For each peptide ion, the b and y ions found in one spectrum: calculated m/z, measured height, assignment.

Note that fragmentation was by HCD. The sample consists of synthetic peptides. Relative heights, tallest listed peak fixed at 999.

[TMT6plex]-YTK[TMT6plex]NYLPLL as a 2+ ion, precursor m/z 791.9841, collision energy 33
245.186	50	y2
342.239	250	y3
393.234	40	b1
455.323	20	y4
483.295	90	b4++
494.281	10	b2
564.826	549	b5++
621.368	999	b6++
669.895	70	b7++
726.437	150	b8++
965.582	20	b4
1128.645	50	b5
1241.729	80	b6

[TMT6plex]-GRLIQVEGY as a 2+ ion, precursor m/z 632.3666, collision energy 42
182.081	806	y1
239.103	370	y2
287.192	64	b1
335.234	226	b4++
368.145	16	y3
399.263	999	b5++
443.293	226	b2
448.798	193	b6++
513.319	290	b7++
541.830	81	b8++
556.377	113	b3
669.461	322	b4
797.519	338	b5
896.588	48	b6
1025.630	32	b7
1082.652	16	b8

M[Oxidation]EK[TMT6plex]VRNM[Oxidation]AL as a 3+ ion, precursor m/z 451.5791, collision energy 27
132.102	294	y1
203.139	116	y2
277.085	84	b2
317.675	189	b3++
367.209	74	b4++
445.260	95	b5++
502.281	379	b6++
538.826	179	y7++
575.799	778	b7++
603.347	95	y8++
611.318	999	b8++
620.318	158	y5
719.387	74	y6

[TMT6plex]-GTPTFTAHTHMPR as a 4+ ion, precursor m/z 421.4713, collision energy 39
175.119	120	y1
270.639	50	y4++
272.172	260	y2
287.192	220	b1
321.163	30	y5++
388.239	999	b2
389.693	120	y6++
403.212	180	y3
425.211	40	y7++
475.735	60	y8++
540.271	270	y4
549.269	20	y9++
586.340	90	b4
641.319	270	y5
778.378	70	y6
849.415	40	y7
950.463	20	y8

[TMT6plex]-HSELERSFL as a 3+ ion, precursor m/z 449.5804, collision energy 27
132.102	440	y1
184.118	270	b1++
227.634	320	b2++
279.170	80	y2
292.156	899	b3++
348.698	210	b4++
367.229	899	b1
382.719	100	y6++
413.219	50	b5++
454.261	270	b2
490.756	20	y8++
491.269	170	b6++
522.303	220	y4
534.785	450	b7++
583.304	519	b3
608.320	999	b8++
651.346	869	y5
696.388	30	b4
764.430	889	y6
825.430	10	b5
893.473	130	y7
980.505	40	y8

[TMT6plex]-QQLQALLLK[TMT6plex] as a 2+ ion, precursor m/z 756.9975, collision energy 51
358.229	999	b1
376.276	290	y1
486.287	829	b2
489.360	140	y2
599.371	330	b3
602.444	60	y3
715.528	20	y4
727.430	450	b4
786.565	10	y5
798.467	160	b5
911.551	40	b6

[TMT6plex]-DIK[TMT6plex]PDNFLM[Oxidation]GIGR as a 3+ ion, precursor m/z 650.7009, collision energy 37
175.119	150	y1
232.140	40	y2
345.197	270	b1
402.246	110	y4
408.273	290	b3++
456.800	20	b4++
458.281	100	b2
514.313	999	b5++
549.281	20	y5
571.335	250	b6++
644.869	360	b7++
701.411	230	b8++
746.911	10	y11++
774.928	30	b9++
803.439	100	b10++
815.539	30	b3
888.492	30	b12++
923.477	60	y8
1135.556	40	y10